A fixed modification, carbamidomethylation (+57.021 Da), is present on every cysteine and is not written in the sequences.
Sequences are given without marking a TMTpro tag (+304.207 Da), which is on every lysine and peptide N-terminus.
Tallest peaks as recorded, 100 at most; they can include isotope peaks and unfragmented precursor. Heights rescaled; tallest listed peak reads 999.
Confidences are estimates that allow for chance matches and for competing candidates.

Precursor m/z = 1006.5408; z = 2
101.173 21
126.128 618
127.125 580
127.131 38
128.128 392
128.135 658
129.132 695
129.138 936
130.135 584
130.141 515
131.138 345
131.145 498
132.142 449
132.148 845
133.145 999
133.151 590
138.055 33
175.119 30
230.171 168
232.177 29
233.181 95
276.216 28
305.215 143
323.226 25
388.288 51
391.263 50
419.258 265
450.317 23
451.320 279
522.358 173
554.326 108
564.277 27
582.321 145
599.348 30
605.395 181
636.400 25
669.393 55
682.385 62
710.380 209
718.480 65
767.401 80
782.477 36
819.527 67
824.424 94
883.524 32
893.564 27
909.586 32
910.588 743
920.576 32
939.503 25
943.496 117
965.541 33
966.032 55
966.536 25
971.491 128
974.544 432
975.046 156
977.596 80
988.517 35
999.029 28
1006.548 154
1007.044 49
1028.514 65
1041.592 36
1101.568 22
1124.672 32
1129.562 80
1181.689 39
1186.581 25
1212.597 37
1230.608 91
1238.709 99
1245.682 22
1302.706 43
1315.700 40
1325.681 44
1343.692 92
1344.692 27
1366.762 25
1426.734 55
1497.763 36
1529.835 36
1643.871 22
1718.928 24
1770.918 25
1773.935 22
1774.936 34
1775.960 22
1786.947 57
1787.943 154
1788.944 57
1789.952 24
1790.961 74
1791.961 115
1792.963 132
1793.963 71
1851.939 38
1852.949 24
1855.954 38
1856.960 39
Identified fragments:
133.145,tag reporter
129.138,tag reporter
132.148,tag reporter
129.132,tag reporter
128.135,tag reporter
126.128,tag reporter
133.151,tag reporter
130.135,tag reporter
127.125,tag reporter
130.141,tag reporter
131.145,tag reporter
132.142,tag reporter
974.544,prec-CH4SO²⁺
128.128,tag reporter
131.138,tag reporter
451.320,y1
419.258,b1
710.380,b3
605.395,y3-CH4SO
522.358,y2
975.046,prec-CH4SO²⁺ 13C
1006.548,prec²⁺
582.321,b2
305.215,cleaved tag
971.491,b6
943.496,a6
554.326,a2
1238.709,y10-CH4SO
824.424,b5
1343.692,b10
1230.608,b9
767.401,b4
1129.562,b8
977.596,y7-CH4SO
819.527,y5-CH4SO
1028.514,b7
718.480,y4-CH4SO
682.385,a3
1426.734,b11-CH4SO
669.393,y3
391.263,a1
1007.044,prec²⁺ 13C
1325.681,b10-H2O
1302.706,y10
1315.700,a10
1181.689,y9-CH4SO
127.131,tag reporter
1212.597,b9-H2O
1041.592,y7
1529.835,y12-CH4SO
1497.763,b12-CH4SO
782.477,y4
920.576,y6-CH4SO
883.524,y5
1344.692,b10 13C
1366.762,y11-CH4SO
1101.568,a8
1245.682,y9
Putative IDs:
- NYQGGFGTTLM[+15.9949]AK - 99%
Modifications: oxidation on M11
Formula: C77[13C]14H144N18[15N]4O26S
Monoisotopic mass: 2011.0694 Da
Mass error: -1.2 ppm
Backbone bonds with an ion: 12 of 12
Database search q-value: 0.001
From protein: 3-hydroxyisobutyrate dehydrogenase, mitochondrial (HIBADH, P31937)
Neutral mass: 2011.067 Da
Cleavage: one end was not made by the enzyme
Residues whose order the peaks leave open: none

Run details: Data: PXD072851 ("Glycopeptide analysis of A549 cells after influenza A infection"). Recorded for this sample: organism: Homo sapiens; influenza A virus; strain: A549; material: cells; fraction: F13. Enzyme: trypsin. The technique used to fragment the peptides was HCD.